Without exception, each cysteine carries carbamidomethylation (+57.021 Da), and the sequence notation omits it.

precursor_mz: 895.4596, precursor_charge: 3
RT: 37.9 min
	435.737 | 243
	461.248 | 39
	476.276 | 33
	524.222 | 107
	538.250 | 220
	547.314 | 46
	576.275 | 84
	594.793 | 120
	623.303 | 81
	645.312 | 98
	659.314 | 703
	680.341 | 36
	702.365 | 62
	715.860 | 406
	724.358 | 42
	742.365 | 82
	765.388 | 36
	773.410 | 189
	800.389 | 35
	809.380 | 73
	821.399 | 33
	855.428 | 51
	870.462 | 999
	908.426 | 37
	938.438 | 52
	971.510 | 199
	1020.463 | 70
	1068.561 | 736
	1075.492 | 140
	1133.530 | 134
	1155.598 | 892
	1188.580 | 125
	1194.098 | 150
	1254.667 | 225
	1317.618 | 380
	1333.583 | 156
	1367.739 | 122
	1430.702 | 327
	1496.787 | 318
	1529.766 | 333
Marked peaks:
m/z 476.28: y4
m/z 547.31: y5
m/z 773.41: y7
m/z 870.46: y8
m/z 435.74: y8^2
m/z 971.51: y9
m/z 1068.56: y10
m/z 1155.60: y11
m/z 1254.67: y12
m/z 1367.74: y13
m/z 1496.79: y14
m/z 1194.10: y21^2
m/z 461.25: b4
m/z 576.28: b5
m/z 938.44: b8
m/z 1075.49: b9
m/z 538.25: b9^2
m/z 1188.58: b10
m/z 594.79: b10^2
m/z 1317.62: b11
m/z 659.31: b11^2
m/z 1430.70: b12
m/z 715.86: b12^2
m/z 1529.77: b13
m/z 765.39: b13^2
m/z 800.39: b14-NH3^2
Putative peptide: PSLYDAYQHIELVSPTPPEAEVTK, probability 0.99
Modified residues: none; Theoretical neutral mass: 2683.3381 Da; Bonds covered: 15 of 23; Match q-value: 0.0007; Neutral mass: 2683.357 Da; Order taken from the database: P1-L3, A6-Q8, P18-E19, E21-K24

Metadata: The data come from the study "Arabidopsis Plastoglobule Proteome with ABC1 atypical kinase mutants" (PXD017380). Sample origin: Arabidopsis thaliana. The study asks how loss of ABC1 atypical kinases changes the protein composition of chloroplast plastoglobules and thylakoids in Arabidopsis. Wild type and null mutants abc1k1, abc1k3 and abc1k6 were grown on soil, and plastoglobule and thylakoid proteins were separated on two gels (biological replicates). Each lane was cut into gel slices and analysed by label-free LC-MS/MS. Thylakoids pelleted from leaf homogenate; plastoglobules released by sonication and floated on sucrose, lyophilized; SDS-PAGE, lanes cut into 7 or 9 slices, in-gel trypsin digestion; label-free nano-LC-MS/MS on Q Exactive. Sample details: strain: Col-0; time: 2.5 weeks growth; medium: soil, 16 hour photoperiod. Protein cleavage by trypsin. For these measurements the instrument was Q Exactive.